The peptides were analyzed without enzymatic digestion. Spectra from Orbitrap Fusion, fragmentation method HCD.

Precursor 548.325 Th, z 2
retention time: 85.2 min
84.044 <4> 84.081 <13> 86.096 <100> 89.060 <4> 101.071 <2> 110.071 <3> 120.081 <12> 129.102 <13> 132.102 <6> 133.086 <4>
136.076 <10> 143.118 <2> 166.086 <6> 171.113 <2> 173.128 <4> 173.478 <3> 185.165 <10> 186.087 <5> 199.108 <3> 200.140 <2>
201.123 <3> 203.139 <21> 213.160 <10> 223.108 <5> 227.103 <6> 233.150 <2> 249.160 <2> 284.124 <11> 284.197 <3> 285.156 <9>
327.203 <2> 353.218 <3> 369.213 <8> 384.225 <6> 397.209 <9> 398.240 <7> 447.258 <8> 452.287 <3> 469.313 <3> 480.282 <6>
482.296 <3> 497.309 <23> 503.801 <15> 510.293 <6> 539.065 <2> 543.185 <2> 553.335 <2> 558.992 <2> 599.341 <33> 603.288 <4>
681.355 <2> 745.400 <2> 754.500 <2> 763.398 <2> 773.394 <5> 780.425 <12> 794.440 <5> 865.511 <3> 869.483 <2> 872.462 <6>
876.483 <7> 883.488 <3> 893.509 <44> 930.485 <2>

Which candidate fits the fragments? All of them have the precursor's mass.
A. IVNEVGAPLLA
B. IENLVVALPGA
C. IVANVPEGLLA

Candidate C, IVANVPEGLLA.

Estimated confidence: confident, 99%
Fragment ions:
m/z 84.044: E-H2O immonium
m/z 86.096: L/I immonium
m/z 143.118: VA-CO internal
m/z 171.113: VA internal
m/z 185.165: a2
m/z 186.087: AN internal
m/z 199.108: PE-CO internal
m/z 203.139: y2
m/z 213.160: b2
m/z 227.103: PE internal
m/z 284.124: PEG internal
m/z 284.197: b3
m/z 285.156: VAN internal
m/z 384.225: VANV internal
m/z 397.209: PEGL internal
m/z 398.240: b4
m/z 469.313: a5
m/z 480.282: b5-NH3
m/z 497.309: b5
m/z 510.293: PEGLL internal
m/z 599.341: y6
m/z 763.398: b8-NH3
m/z 780.425: b8
m/z 794.440: y8-H2O
m/z 865.511: a9
m/z 876.483: b9-NH3
m/z 883.488: y9
m/z 893.509: b9